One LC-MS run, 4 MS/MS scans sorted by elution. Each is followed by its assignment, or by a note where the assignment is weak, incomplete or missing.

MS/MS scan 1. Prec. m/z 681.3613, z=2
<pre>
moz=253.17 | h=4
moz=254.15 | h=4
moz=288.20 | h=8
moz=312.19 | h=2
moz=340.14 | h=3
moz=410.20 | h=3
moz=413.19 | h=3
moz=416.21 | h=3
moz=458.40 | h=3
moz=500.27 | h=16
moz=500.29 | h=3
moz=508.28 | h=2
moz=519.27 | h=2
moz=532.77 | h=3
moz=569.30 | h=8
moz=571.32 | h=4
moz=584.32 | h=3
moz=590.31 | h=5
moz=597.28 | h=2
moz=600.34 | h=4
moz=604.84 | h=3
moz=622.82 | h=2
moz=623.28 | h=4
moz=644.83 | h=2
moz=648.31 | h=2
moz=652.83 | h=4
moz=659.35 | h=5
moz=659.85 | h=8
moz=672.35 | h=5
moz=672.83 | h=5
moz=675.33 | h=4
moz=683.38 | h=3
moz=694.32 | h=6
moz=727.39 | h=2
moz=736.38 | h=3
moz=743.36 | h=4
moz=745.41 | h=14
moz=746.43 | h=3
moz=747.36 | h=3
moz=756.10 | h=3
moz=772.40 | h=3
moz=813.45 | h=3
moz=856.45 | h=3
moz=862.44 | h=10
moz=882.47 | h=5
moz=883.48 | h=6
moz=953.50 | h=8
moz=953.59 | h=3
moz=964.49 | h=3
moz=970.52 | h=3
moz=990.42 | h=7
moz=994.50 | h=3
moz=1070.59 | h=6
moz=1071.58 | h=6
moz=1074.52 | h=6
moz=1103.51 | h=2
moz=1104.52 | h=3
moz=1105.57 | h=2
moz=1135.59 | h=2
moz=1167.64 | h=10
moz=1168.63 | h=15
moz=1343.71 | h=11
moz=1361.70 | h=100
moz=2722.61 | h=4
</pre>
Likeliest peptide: (cam)-HPTLLQDPDLR [25%]; else H(cam)PTLLQDPDLR [15%]
The site of the modification is ambiguous.
Assigned peaks (best match):
<pre>
moz=253.17 | h=4 | assignment=unknown
moz=254.15 | h=4 | assignment=unknown
moz=288.20 | h=8 | assignment=y2
moz=312.19 | h=2 | assignment=unknown
moz=340.14 | h=3 | assignment=unknown
moz=410.20 | h=3 | assignment=unknown
moz=413.19 | h=3 | assignment=unknown
moz=416.21 | h=3 | assignment=unknown
moz=458.40 | h=3 | assignment=unknown
moz=500.27 | h=16 | assignment=unknown
moz=500.29 | h=3 | assignment=y4
moz=508.28 | h=2 | assignment=unknown
moz=519.27 | h=2 | assignment=unknown
moz=532.77 | h=3 | assignment=unknown
moz=569.30 | h=8 | assignment=unknown
moz=571.32 | h=4 | assignment=unknown
moz=584.32 | h=3 | assignment=y10++
moz=590.31 | h=5 | assignment=unknown
moz=597.28 | h=2 | assignment=unknown
moz=600.34 | h=4 | assignment=unknown
moz=604.84 | h=3 | assignment=unknown
moz=622.82 | h=2 | assignment=unknown
moz=623.28 | h=4 | assignment=unknown
moz=644.83 | h=2 | assignment=unknown
moz=648.31 | h=2 | assignment=unknown
moz=652.83 | h=4 | assignment=unknown
moz=659.35 | h=5 | assignment=unknown
moz=659.85 | h=8 | assignment=unknown
moz=672.35 | h=5 | assignment=unknown
moz=672.83 | h=5 | assignment=unknown
moz=675.33 | h=4 | assignment=unknown
moz=683.38 | h=3 | assignment=unknown
moz=694.32 | h=6 | assignment=unknown
moz=727.39 | h=2 | assignment=unknown
moz=736.38 | h=3 | assignment=unknown
moz=743.36 | h=4 | assignment=y6
moz=745.41 | h=14 | assignment=unknown
moz=746.43 | h=3 | assignment=unknown
moz=747.36 | h=3 | assignment=unknown
moz=756.10 | h=3 | assignment=unknown
moz=772.40 | h=3 | assignment=unknown
moz=813.45 | h=3 | assignment=unknown
moz=856.45 | h=3 | assignment=y7
moz=862.44 | h=10 | assignment=b7
moz=882.47 | h=5 | assignment=unknown
moz=883.48 | h=6 | assignment=unknown
moz=953.50 | h=8 | assignment=unknown
moz=953.59 | h=3 | assignment=unknown
moz=964.49 | h=3 | assignment=unknown
moz=970.52 | h=3 | assignment=unknown
moz=990.42 | h=7 | assignment=unknown
moz=994.50 | h=3 | assignment=unknown
moz=1070.59 | h=6 | assignment=y9
moz=1071.58 | h=6 | assignment=unknown
moz=1074.52 | h=6 | assignment=b9
moz=1103.51 | h=2 | assignment=unknown
moz=1104.52 | h=3 | assignment=unknown
moz=1105.57 | h=2 | assignment=unknown
moz=1135.59 | h=2 | assignment=unknown
moz=1167.64 | h=10 | assignment=y10
moz=1168.63 | h=15 | assignment=unknown
moz=1343.71 | h=11 | assignment=unknown
moz=1361.70 | h=100 | assignment=unknown
moz=2722.61 | h=4 | assignment=unknown
</pre>

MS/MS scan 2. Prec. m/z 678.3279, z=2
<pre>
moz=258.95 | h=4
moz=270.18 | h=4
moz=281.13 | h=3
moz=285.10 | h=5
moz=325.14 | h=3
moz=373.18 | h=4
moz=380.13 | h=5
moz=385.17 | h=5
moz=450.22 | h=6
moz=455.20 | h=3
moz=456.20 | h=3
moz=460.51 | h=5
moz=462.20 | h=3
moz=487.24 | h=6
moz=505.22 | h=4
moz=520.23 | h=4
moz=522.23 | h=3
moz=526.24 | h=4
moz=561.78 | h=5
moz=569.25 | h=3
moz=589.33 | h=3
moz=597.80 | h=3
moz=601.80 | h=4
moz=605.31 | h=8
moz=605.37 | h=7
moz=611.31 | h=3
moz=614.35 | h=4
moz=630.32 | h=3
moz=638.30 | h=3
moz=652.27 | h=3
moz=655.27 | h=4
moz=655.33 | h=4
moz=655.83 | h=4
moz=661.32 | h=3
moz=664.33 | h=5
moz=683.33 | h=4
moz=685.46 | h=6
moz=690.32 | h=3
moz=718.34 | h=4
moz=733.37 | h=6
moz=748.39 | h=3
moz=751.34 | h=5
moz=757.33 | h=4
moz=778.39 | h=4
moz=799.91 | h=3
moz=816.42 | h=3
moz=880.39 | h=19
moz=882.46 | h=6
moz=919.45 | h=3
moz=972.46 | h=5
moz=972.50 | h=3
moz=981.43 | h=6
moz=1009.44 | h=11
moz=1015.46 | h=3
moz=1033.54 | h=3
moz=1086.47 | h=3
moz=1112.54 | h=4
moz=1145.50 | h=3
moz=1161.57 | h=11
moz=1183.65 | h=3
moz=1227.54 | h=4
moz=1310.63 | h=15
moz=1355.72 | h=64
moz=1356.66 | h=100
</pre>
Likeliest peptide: (cam)-HELWQEELSK [35%]; else H(cam)ELWQEELSK [5%]
The site of the modification is ambiguous.
Assigned peaks (best match):
<pre>
moz=258.95 | h=4 | assignment=unknown
moz=270.18 | h=4 | assignment=unknown
moz=281.13 | h=3 | assignment=unknown
moz=285.10 | h=5 | assignment=unknown
moz=325.14 | h=3 | assignment=unknown
moz=373.18 | h=4 | assignment=unknown
moz=380.13 | h=5 | assignment=unknown
moz=385.17 | h=5 | assignment=unknown
moz=450.22 | h=6 | assignment=unknown
moz=455.20 | h=3 | assignment=unknown
moz=456.20 | h=3 | assignment=unknown
moz=460.51 | h=5 | assignment=unknown
moz=462.20 | h=3 | assignment=unknown
moz=487.24 | h=6 | assignment=unknown
moz=505.22 | h=4 | assignment=b7++
moz=520.23 | h=4 | assignment=unknown
moz=522.23 | h=3 | assignment=unknown
moz=526.24 | h=4 | assignment=unknown
moz=561.78 | h=5 | assignment=unknown
moz=569.25 | h=3 | assignment=unknown
moz=589.33 | h=3 | assignment=unknown
moz=597.80 | h=3 | assignment=unknown
moz=601.80 | h=4 | assignment=unknown
moz=605.31 | h=8 | assignment=y5
moz=605.37 | h=7 | assignment=unknown
moz=611.31 | h=3 | assignment=unknown
moz=614.35 | h=4 | assignment=unknown
moz=630.32 | h=3 | assignment=unknown
moz=638.30 | h=3 | assignment=unknown
moz=652.27 | h=3 | assignment=unknown
moz=655.27 | h=4 | assignment=unknown
moz=655.33 | h=4 | assignment=unknown
moz=655.83 | h=4 | assignment=unknown
moz=661.32 | h=3 | assignment=unknown
moz=664.33 | h=5 | assignment=unknown
moz=683.33 | h=4 | assignment=unknown
moz=685.46 | h=6 | assignment=unknown
moz=690.32 | h=3 | assignment=unknown
moz=718.34 | h=4 | assignment=unknown
moz=733.37 | h=6 | assignment=y6
moz=748.39 | h=3 | assignment=unknown
moz=751.34 | h=5 | assignment=b5
moz=757.33 | h=4 | assignment=unknown
moz=778.39 | h=4 | assignment=unknown
moz=799.91 | h=3 | assignment=unknown
moz=816.42 | h=3 | assignment=unknown
moz=880.39 | h=19 | assignment=b6
moz=882.46 | h=6 | assignment=unknown
moz=919.45 | h=3 | assignment=y7
moz=972.46 | h=5 | assignment=unknown
moz=972.50 | h=3 | assignment=unknown
moz=981.43 | h=6 | assignment=a7
moz=1009.44 | h=11 | assignment=b7
moz=1015.46 | h=3 | assignment=unknown
moz=1033.54 | h=3 | assignment=unknown
moz=1086.47 | h=3 | assignment=unknown
moz=1112.54 | h=4 | assignment=unknown
moz=1145.50 | h=3 | assignment=unknown
moz=1161.57 | h=11 | assignment=y9
moz=1183.65 | h=3 | assignment=unknown
moz=1227.54 | h=4 | assignment=unknown
moz=1310.63 | h=15 | assignment=unknown
moz=1355.72 | h=64 | assignment=unknown
moz=1356.66 | h=100 | assignment=unknown
</pre>

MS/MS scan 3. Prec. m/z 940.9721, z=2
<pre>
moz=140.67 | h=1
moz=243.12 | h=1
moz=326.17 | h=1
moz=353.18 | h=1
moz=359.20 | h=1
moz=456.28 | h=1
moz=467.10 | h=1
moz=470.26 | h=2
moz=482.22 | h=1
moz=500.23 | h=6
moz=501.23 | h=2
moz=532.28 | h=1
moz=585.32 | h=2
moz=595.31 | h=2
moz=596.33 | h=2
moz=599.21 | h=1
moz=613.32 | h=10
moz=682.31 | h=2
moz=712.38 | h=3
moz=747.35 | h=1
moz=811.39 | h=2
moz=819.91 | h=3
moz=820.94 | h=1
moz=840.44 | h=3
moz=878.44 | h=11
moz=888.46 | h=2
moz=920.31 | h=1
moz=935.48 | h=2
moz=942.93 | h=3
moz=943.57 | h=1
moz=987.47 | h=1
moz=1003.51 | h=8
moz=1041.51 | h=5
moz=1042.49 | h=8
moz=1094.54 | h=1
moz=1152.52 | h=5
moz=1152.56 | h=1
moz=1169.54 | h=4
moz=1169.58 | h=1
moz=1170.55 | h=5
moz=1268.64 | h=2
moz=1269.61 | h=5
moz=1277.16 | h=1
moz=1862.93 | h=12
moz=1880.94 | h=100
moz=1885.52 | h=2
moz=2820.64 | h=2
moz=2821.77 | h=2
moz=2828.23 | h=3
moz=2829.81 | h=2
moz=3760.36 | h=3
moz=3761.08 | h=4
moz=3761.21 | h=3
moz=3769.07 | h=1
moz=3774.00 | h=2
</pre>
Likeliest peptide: ELQELVQYPVEH(cam)PDK [45%]; else ELQELVQYPVE(cam)HPDK [25%]
The site of the modification is ambiguous.
Assigned peaks (best match):
<pre>
moz=140.67 | h=1 | assignment=unknown
moz=243.12 | h=1 | assignment=unknown
moz=326.17 | h=1 | assignment=unknown
moz=353.18 | h=1 | assignment=b3-H2O
moz=359.20 | h=1 | assignment=unknown
moz=456.28 | h=1 | assignment=unknown
moz=467.10 | h=1 | assignment=unknown
moz=470.26 | h=2 | assignment=int(QELV)
moz=482.22 | h=1 | assignment=b4-H2O
moz=500.23 | h=6 | assignment=b4
moz=501.23 | h=2 | assignment=unknown
moz=532.28 | h=1 | assignment=unknown
moz=585.32 | h=2 | assignment=unknown
moz=595.31 | h=2 | assignment=b5-H2O
moz=596.33 | h=2 | assignment=unknown
moz=599.21 | h=1 | assignment=unknown
moz=613.32 | h=10 | assignment=b5
moz=682.31 | h=2 | assignment=y5
moz=712.38 | h=3 | assignment=b6
moz=747.35 | h=1 | assignment=unknown
moz=811.39 | h=2 | assignment=y13-NH3++
moz=819.91 | h=3 | assignment=y13++
moz=820.94 | h=1 | assignment=unknown
moz=840.44 | h=3 | assignment=b7
moz=878.44 | h=11 | assignment=y7
moz=888.46 | h=2 | assignment=unknown
moz=920.31 | h=1 | assignment=unknown
moz=935.48 | h=2 | assignment=unknown
moz=942.93 | h=3 | assignment=unknown
moz=943.57 | h=1 | assignment=unknown
moz=987.47 | h=1 | assignment=unknown
moz=1003.51 | h=8 | assignment=b8
moz=1041.51 | h=5 | assignment=y8
moz=1042.49 | h=8 | assignment=unknown
moz=1094.54 | h=1 | assignment=unknown
moz=1152.52 | h=5 | assignment=y9-NH3
moz=1152.56 | h=1 | assignment=unknown
moz=1169.54 | h=4 | assignment=y9
moz=1169.58 | h=1 | assignment=unknown
moz=1170.55 | h=5 | assignment=unknown
moz=1268.64 | h=2 | assignment=y10
moz=1269.61 | h=5 | assignment=unknown
moz=1277.16 | h=1 | assignment=unknown
moz=1862.93 | h=12 | assignment=unknown
moz=1880.94 | h=100 | assignment=parent
moz=1885.52 | h=2 | assignment=unknown
moz=2820.64 | h=2 | assignment=unknown
moz=2821.77 | h=2 | assignment=unknown
moz=2828.23 | h=3 | assignment=unknown
moz=2829.81 | h=2 | assignment=unknown
moz=3760.36 | h=3 | assignment=unknown
moz=3761.08 | h=4 | assignment=unknown
moz=3761.21 | h=3 | assignment=unknown
moz=3769.07 | h=1 | assignment=unknown
moz=3774.00 | h=2 | assignment=unknown
</pre>

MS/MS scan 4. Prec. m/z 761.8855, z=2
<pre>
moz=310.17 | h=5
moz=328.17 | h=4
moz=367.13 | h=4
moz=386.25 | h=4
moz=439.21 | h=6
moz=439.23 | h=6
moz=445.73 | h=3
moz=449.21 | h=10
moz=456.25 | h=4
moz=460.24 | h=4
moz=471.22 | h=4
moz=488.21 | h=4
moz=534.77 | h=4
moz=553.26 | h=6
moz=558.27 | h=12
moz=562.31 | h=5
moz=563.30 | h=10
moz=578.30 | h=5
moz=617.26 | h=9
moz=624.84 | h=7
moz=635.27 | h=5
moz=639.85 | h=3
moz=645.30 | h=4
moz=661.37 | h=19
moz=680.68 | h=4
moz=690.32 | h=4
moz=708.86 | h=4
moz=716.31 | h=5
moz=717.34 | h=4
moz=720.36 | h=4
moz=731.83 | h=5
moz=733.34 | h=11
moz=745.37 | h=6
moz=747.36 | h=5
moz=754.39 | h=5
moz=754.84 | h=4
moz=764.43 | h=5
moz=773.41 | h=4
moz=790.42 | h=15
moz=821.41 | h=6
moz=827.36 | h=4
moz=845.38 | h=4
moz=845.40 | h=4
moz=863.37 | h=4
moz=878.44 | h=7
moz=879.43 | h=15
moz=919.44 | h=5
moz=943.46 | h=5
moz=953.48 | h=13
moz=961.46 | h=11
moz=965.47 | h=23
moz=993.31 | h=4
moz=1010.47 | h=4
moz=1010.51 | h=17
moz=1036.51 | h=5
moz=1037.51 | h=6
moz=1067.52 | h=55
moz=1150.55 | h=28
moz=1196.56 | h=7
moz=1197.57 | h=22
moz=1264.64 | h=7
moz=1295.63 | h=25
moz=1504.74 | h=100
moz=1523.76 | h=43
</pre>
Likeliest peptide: QVVEGGYEVLNM(cam)K [70%]
Assigned peaks:
<pre>
moz=310.17 | h=5 | assignment=b3-NH3
moz=328.17 | h=4 | assignment=unknown
moz=367.13 | h=4 | assignment=unknown
moz=386.25 | h=4 | assignment=unknown
moz=439.21 | h=6 | assignment=b4-NH3
moz=439.23 | h=6 | assignment=unknown
moz=445.73 | h=3 | assignment=unknown
moz=449.21 | h=10 | assignment=y3
moz=456.25 | h=4 | assignment=b4
moz=460.24 | h=4 | assignment=unknown
moz=471.22 | h=4 | assignment=unknown
moz=488.21 | h=4 | assignment=unknown
moz=534.77 | h=4 | assignment=unknown
moz=553.26 | h=6 | assignment=b6-NH3
moz=558.27 | h=12 | assignment=unknown
moz=562.31 | h=5 | assignment=y4
moz=563.30 | h=10 | assignment=unknown
moz=578.30 | h=5 | assignment=unknown
moz=617.26 | h=9 | assignment=unknown
moz=624.84 | h=7 | assignment=unknown
moz=635.27 | h=5 | assignment=unknown
moz=639.85 | h=3 | assignment=unknown
moz=645.30 | h=4 | assignment=unknown
moz=661.37 | h=19 | assignment=y5
moz=680.68 | h=4 | assignment=unknown
moz=690.32 | h=4 | assignment=unknown
moz=708.86 | h=4 | assignment=unknown
moz=716.31 | h=5 | assignment=unknown
moz=717.34 | h=4 | assignment=unknown
moz=720.36 | h=4 | assignment=unknown
moz=731.83 | h=5 | assignment=unknown
moz=733.34 | h=11 | assignment=b7
moz=745.37 | h=6 | assignment=unknown
moz=747.36 | h=5 | assignment=unknown
moz=754.39 | h=5 | assignment=unknown
moz=754.84 | h=4 | assignment=unknown
moz=764.43 | h=5 | assignment=unknown
moz=773.41 | h=4 | assignment=unknown
moz=790.42 | h=15 | assignment=y6
moz=821.41 | h=6 | assignment=unknown
moz=827.36 | h=4 | assignment=unknown
moz=845.38 | h=4 | assignment=b8-NH3
moz=845.40 | h=4 | assignment=unknown
moz=863.37 | h=4 | assignment=unknown
moz=878.44 | h=7 | assignment=unknown
moz=879.43 | h=15 | assignment=unknown
moz=919.44 | h=5 | assignment=unknown
moz=943.46 | h=5 | assignment=b9-H2O
moz=953.48 | h=13 | assignment=y7
moz=961.46 | h=11 | assignment=b9
moz=965.47 | h=23 | assignment=unknown
moz=993.31 | h=4 | assignment=unknown
moz=1010.47 | h=4 | assignment=unknown
moz=1010.51 | h=17 | assignment=y8
moz=1036.51 | h=5 | assignment=unknown
moz=1037.51 | h=6 | assignment=unknown
moz=1067.52 | h=55 | assignment=y9
moz=1150.55 | h=28 | assignment=unknown
moz=1196.56 | h=7 | assignment=y10
moz=1197.57 | h=22 | assignment=unknown
moz=1264.64 | h=7 | assignment=unknown
moz=1295.63 | h=25 | assignment=y11
moz=1504.74 | h=100 | assignment=unknown
moz=1523.76 | h=43 | assignment=unknown
</pre>

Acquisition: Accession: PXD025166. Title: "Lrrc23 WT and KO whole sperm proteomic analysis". Species sampled: Mus musculus. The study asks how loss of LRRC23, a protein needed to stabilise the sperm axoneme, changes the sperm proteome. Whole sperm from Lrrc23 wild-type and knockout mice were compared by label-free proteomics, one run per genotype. The sample: material: sperm; genotype: wild type; extract: urea lysate, trypsin digest. Digested with trypsin. For these measurements the instrument was timsTOF Pro.